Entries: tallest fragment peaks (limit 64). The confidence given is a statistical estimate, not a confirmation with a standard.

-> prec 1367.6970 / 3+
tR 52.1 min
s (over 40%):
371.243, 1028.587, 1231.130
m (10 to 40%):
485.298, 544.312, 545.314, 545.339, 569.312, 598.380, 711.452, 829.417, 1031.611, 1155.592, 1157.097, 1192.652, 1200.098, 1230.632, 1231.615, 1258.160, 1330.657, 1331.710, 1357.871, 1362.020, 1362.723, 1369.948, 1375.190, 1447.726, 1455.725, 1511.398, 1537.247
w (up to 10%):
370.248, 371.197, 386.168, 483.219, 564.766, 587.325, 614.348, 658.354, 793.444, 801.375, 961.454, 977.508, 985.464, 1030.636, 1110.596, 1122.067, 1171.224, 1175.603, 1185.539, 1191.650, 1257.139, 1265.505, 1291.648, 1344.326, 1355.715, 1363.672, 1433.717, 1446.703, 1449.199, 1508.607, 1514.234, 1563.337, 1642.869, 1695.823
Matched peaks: 371.243 y3 +PVR; 711.452 y6 +LIN; 1028.587 y9 +PGY; 1191.650 y10 +Y; 1200.098 y21++; 977.508 b10; 1291.648 b12 +WQ; 1330.657 b13-H2O; 1362.020 parent-NH3+++; 386.168 internal QEQ; 544.312 internal PGYLI; 658.354 internal PGYLIN
Best candidate: VVLGGPGSYFWQGQILSATQEQIAESYYPGYLINPVR (prob. 60%)

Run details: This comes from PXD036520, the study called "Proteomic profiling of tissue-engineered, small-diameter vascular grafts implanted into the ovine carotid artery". Origin (species): Ovis aries. The sample was digested using trypsin. MS instrument: timsTOF Pro.